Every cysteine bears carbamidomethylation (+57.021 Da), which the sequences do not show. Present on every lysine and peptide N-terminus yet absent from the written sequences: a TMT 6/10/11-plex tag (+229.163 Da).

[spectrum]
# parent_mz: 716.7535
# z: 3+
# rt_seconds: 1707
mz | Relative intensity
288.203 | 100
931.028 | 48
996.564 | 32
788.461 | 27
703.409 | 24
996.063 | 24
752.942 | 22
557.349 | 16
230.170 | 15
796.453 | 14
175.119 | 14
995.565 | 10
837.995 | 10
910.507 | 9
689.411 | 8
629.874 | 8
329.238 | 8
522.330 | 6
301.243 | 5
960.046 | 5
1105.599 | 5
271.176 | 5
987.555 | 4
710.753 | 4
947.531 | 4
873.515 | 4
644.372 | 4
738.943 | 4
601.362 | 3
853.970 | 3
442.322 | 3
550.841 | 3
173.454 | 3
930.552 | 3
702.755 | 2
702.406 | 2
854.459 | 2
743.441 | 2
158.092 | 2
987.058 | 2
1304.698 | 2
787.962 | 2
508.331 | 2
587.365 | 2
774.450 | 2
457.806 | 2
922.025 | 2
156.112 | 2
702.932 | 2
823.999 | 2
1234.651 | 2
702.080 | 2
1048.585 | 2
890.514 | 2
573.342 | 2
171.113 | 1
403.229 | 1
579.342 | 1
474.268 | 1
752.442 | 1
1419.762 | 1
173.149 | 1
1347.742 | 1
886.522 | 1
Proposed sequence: VLDKEGTGFVAVADLR
Confidence: confident
Mods: only the fixed ones; Molecular formula: C91[13C]8H164N22[15N]2O28; Cleavages seen: 15 of 15; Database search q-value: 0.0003
Fragment matches:
175.119 y1
288.203 y2
403.229 y3
474.268 y4
644.372 y6
743.441 y7
890.514 y8
947.531 y9
1048.585 y10
1105.599 y11
1234.651 y12
796.453 y13^2+
853.970 y14^2+
910.507 y15^2+
329.238 b1
442.322 b2
557.349 b3
457.806 b4^2+
522.330 b5^2+
550.841 b6^2+
601.362 b7^2+
629.874 b8^2+
703.409 b9^2+
752.942 b10^2+
788.461 b11^2+
837.995 b12^2+
873.515 b13^2+
931.028 b14^2+
158.092 y1-17
271.176 y2-17
922.025 b14-18^2+
301.243 a1
710.753 parent-18^3+
171.113 internal-VA
230.170 intact tag

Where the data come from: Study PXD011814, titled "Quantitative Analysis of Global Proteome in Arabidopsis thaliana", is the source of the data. Sample: Arabidopsis thaliana. Conditions of this sample: material: seedling. The proteins underwent trypsin digestion. MS2 spectra: HCD, acquired on Q Exactive.